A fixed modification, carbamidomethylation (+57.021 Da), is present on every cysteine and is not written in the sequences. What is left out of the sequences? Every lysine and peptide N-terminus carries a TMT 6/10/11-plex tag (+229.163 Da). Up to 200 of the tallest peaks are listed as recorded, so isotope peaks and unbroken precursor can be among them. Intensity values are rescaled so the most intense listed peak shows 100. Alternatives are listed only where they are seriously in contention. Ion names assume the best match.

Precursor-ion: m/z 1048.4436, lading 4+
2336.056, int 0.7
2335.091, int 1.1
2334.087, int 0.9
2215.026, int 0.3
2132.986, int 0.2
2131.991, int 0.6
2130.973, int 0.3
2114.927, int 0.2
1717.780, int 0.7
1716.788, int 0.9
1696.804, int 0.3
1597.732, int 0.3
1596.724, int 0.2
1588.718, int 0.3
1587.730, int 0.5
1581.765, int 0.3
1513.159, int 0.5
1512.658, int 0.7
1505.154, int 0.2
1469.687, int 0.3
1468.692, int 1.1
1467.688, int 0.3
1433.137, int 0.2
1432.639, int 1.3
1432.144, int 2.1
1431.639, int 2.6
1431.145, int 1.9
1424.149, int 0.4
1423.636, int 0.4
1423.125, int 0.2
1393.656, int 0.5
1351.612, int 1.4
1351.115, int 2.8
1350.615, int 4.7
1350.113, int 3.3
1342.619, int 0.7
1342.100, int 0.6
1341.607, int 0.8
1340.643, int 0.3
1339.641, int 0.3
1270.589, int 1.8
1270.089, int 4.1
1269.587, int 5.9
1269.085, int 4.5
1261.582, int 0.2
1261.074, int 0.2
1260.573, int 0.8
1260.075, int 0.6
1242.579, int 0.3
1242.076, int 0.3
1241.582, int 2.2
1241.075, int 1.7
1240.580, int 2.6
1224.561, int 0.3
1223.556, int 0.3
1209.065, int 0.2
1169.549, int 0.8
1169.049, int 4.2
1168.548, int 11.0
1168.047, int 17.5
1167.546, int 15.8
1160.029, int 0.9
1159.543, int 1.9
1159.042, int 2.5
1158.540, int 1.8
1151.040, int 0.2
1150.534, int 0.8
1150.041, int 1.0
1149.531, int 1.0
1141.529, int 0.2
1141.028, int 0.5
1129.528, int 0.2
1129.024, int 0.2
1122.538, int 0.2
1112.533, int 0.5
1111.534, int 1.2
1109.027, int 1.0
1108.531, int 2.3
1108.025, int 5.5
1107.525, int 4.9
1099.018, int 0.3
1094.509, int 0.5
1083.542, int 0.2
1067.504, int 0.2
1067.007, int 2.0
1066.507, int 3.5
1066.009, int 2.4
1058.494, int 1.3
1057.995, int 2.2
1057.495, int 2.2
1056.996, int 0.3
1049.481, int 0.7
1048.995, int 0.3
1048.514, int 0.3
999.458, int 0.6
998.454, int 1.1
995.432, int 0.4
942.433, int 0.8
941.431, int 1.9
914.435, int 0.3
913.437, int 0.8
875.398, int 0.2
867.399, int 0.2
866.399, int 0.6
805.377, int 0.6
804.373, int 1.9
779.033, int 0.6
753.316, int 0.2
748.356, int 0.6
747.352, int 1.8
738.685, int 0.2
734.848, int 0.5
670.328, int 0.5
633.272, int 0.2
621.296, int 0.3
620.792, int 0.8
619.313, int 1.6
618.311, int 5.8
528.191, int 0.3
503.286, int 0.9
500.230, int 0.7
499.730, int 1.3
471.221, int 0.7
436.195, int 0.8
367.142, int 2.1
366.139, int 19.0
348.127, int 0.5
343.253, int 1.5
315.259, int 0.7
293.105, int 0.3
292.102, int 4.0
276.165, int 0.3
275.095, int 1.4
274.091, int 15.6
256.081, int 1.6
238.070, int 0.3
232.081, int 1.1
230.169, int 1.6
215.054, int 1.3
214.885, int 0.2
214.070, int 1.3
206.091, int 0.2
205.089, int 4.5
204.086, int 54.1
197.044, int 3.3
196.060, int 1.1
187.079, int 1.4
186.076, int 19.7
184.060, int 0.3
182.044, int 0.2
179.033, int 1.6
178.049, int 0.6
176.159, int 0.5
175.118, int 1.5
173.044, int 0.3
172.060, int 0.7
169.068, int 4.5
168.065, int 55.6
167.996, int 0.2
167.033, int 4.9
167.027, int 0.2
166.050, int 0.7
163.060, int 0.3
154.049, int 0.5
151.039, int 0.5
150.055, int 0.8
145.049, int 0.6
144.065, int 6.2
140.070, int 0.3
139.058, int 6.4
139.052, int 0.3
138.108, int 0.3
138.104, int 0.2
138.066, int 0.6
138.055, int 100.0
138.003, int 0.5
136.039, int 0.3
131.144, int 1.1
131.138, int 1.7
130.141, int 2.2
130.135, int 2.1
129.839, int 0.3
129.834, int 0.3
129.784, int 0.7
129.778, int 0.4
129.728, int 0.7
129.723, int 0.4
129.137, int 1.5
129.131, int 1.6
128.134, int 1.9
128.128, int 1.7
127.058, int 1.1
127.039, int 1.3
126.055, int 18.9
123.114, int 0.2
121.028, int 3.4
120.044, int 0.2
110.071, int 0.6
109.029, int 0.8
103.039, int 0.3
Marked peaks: [(128.128, "reporter ion"), (128.134, "reporter ion"), (129.131, "reporter ion"), (129.137, "reporter ion"), (130.135, "reporter ion"), (130.141, "reporter ion"), (131.138, "reporter ion"), (131.144, "reporter ion"), (138.055, "oxonium HexNAc fragment"), (144.065, "oxonium HexNAc fragment"), (168.065, "oxonium HexNAc-2H2O"), (169.068, "oxonium HexNAc-2H2O M+1"), (175.118, "y(1)+"), (186.076, "oxonium HexNAc-H2O"), (187.079, "oxonium HexNAc-H2O M+1"), (204.086, "oxonium HexNAc"), (205.089, "oxonium HexNAc M+1"), (206.091, "oxonium HexNAc M+2"), (230.169, "intact tag"), (274.091, "oxonium NeuAc-H2O"), (275.095, "oxonium NeuAc-H2O M+1"), (292.102, "oxonium NeuAc"), (293.105, "oxonium NeuAc M+1"), (343.253, "b(1)+"), (366.139, "oxonium HexHexNAc"), (367.142, "oxonium HexHexNAc M+1"), (499.730, "b(7)++"), (500.230, "b(7)++ M+1"), (618.311, "b(3)+"), (619.313, "b(3)+ M+1"), (747.352, "b(4)+"), (748.356, "b(4)+ M+1"), (804.373, "b(5)+"), (805.377, "b(5)+ M+1"), (913.437, "a(6)+"), (914.435, "a(6)+ M+1"), (941.431, "b(6)+"), (942.433, "b(6)+ M+1"), (998.454, "b(7)+"), (999.458, "b(7)+ M+1"), (1066.009, "Y0++"), (1066.507, "Y0++ M+1"), (1067.007, "Y0++ M+2"), (1067.504, "Y0++ M+3"), (1083.542, "a(8)+"), (1111.534, "b(8)+"), (1112.533, "b(8)+ M+1"), (1167.546, "Y1++"), (1168.047, "Y1++ M+1"), (1168.548, "Y1++ M+2"), (1169.049, "Y1++ M+3"), (1240.580, "b(9)+"), (1241.582, "b(9)+ M+1"), (1242.579, "b(9)+ M+2"), (1269.085, "Y2++"), (1269.587, "Y2++ M+1"), (1270.089, "Y2++ M+2"), (1270.589, "Y2++ M+3"), (1350.113, "Y3++"), (1350.615, "Y3++ M+1"), (1351.115, "Y3++ M+2"), (1351.612, "Y3++ M+3"), (1431.145, "Y4++"), (1431.639, "Y4++ M+1"), (1432.144, "Y4++ M+2"), (1432.639, "Y4++ M+3"), (1468.692, "b(11)+"), (1469.687, "b(11)+ M+1")]
First choice: LCDEGHGLEVEIN(+2059.73)CTR, 90%
Modified residues: an N-glycan of composition HexNAc4Hex5Fuc1NeuAc1 on N13 | Formula: C163[13C]4H273N30[15N]O88S2 | Theoretical neutral mass: 4189.7386 Da | Precursor mass error: +1.6 ppm | Explained intensity: 78% | Source protein: Tumor necrosis factor receptor superfamily member 6 (FAS, P25445) | Residues: 106-121 | Species: Homo sapiens | Measured neutral mass: 4189.745 Da

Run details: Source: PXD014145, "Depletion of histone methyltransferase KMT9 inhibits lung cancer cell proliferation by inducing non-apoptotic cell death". Taxonomy: Homo sapiens. Sample details: strain: A549; material: cells; time: 3 days after transfection; medium: DMEM with 10% fetal calf serum; mixed conditions: siControl and siKMT9alpha knock-down, 4 replicates each. Protease for the digest: trypsin. Fragmentation: HCD; instrument: Q Exactive.